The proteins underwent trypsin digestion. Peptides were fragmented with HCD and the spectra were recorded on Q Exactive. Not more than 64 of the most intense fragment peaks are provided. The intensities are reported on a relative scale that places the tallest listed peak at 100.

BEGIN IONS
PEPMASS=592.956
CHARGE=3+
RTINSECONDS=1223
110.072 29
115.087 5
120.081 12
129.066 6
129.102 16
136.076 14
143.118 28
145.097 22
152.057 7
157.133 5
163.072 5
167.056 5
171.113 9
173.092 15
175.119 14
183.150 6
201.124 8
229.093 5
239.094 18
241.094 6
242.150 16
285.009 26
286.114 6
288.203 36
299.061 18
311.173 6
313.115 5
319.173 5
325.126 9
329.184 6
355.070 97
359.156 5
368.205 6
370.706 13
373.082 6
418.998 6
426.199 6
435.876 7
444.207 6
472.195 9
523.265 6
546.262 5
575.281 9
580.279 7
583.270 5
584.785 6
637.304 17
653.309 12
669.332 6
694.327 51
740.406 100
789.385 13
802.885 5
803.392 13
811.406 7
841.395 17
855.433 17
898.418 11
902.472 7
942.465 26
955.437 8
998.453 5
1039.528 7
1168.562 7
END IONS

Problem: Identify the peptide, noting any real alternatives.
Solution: TAEGIHGLAEEHEDIR [near certain]

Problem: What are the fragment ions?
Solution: immonium H 110.072, a2 145.097, b2 173.092, y1 175.119, y2 288.203, b4 359.156, y10 2+ 584.785, y11 2+ 653.309, y5 669.332, y14 2+ 802.885, y8 998.453, y10 1168.562